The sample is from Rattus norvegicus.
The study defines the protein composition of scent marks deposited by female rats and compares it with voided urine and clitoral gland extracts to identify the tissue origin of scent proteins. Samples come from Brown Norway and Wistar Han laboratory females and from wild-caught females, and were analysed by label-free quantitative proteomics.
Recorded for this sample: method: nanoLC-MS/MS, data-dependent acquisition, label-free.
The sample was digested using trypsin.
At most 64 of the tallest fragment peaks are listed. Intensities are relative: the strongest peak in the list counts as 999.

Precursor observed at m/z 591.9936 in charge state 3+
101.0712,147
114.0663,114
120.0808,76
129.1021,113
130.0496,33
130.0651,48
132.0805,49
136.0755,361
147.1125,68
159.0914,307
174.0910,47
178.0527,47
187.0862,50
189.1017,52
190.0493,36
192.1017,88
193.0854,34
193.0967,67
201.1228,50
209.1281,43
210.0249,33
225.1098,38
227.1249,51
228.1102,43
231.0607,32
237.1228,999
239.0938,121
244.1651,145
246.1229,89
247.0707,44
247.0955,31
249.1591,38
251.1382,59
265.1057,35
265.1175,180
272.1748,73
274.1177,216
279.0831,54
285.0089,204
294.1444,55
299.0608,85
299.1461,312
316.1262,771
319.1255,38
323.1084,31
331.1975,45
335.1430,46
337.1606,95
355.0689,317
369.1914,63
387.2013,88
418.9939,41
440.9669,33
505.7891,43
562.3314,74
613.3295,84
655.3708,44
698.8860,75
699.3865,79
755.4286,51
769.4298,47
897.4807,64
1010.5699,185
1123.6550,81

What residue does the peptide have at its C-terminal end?
K, that is, lysine.

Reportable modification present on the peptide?
Nope.

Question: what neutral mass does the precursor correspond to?
A neutral mass of 1772.959 Da follows from (m/z − 1.00728) × 3.

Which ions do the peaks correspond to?
y1 (147.1125); y2 (244.1651); y3 (331.1975); y6 (613.3295); y7 (769.4298); y8 (897.4807); y9 (1010.5699); y9²⁺ (505.7891); y10 (1123.6550); y10²⁺ (562.3314); y11²⁺ (655.3708); y12²⁺ (698.8860); y13²⁺ (755.4286); b2 (265.1175); y1-H2O (129.1021); a2 (237.1228); int(LSW-H2O) (369.1914); int(LSW) (387.2013); Imm-Q (101.0712); Imm-Y (136.0755); Imm-W (159.0914); y12²⁺ iso1 (699.3865)

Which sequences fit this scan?
TYLSWILQRPGQSPK - very high, 99%